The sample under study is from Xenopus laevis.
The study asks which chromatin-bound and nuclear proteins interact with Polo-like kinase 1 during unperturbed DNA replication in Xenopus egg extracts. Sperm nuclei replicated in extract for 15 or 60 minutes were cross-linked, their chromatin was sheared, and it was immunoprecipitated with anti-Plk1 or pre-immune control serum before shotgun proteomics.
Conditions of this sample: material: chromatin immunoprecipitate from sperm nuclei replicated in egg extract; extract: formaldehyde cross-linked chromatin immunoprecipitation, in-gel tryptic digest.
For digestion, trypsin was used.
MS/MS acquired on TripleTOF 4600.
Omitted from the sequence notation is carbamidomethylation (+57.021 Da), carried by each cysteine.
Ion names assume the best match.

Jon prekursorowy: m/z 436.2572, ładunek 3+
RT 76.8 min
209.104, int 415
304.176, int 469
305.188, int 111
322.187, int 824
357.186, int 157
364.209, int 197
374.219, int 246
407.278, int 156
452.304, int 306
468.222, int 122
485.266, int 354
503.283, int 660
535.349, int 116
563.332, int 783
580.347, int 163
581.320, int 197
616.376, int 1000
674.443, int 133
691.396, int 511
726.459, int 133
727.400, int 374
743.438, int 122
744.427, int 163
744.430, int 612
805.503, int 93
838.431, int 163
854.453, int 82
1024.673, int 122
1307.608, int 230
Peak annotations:
b2 209.104
b3-H2O 304.176
b3 322.187
y6-NH3^2 364.209
y4 503.283
b5 563.332
y5 616.376
b6 691.396
y6-NH3 727.400
y6 744.427
Match: HAILQQLENIK
How sure: very high, 99%
Other candidates: -
Mods: none | Calculated monoisotopic mass: 1305.7405 Da | Precursor mass error: +7.1 ppm | Share of listed intensity explained: 60% | Backbone bonds with an ion: 5 of 10 | Precursor neutral mass: 1305.750 Da